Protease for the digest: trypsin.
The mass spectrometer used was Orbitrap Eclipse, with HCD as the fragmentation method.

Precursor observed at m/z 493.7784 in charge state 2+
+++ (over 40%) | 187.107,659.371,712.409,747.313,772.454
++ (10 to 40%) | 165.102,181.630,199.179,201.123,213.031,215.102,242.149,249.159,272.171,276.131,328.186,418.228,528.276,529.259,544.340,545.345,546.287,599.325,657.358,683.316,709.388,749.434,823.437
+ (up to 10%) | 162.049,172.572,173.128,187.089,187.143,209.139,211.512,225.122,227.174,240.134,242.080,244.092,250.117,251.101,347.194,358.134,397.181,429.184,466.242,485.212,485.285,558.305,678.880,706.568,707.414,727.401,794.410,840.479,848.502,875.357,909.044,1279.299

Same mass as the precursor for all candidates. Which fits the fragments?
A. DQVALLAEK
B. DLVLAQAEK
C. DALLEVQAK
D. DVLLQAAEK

Answer D: DVLLQAAEK. Count the b and y ions that match: 2 for A, 4 for B, 0 for C and 7 for D.

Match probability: 0.99
Fragment ions:
347.194  y3
418.228  y4
546.287  y5
659.371  y6
772.454  y7
215.102  b2
328.186  b3
528.276  y5-H2O
529.259  y5-NH3
187.107  a2